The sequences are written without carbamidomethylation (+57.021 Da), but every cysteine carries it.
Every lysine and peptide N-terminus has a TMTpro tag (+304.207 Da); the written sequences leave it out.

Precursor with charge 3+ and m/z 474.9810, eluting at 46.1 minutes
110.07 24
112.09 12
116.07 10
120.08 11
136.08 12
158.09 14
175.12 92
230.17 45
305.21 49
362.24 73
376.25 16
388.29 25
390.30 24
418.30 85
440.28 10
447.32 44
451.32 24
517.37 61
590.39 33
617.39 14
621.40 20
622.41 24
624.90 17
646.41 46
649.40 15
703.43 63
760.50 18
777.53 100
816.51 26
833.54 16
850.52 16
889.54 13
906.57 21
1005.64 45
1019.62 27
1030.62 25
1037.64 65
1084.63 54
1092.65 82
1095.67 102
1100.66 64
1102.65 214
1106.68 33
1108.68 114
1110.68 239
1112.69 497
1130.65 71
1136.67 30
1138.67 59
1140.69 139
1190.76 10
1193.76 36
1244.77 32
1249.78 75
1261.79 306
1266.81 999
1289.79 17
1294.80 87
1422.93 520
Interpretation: LVEGLKR (highly likely, 85%) or LVEGIKR (less likely, 5%)
Mass alone cannot separate the I and L versions.
Modifications: only the fixed ones
Elemental formula: C52[13C]14H117N13[15N]4O16
Calculated mass: 1421.9215 Da
Explained intensity: 24%
Bond coverage: 6 of 6
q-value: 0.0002
Neutral mass: 1421.921 Da
Residues the ladder does not order: none
Annotated peaks under the best match: imm. R-17 = 112.09, y1-17 = 158.09, y1 = 175.12, whole tag = 305.21, a1 = 390.30, b1 = 418.30, b2 = 517.37, y2-17 = 590.39, b3 = 646.41, b4 = 703.43, y4-17 = 760.50, y4 = 777.53, b5 = 816.51, y5-17 = 889.54, y5 = 906.57, y6 = 1005.64, prec = 1422.93

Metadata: Material from Rattus norvegicus was analysed. Sample details: material: hippocampus; time: young adult (8 weeks old at start); tmt mix: ethanol gavage and water gavage rats; fraction: 16. Digested with trypsin. These spectra were measured on Q Exactive HF.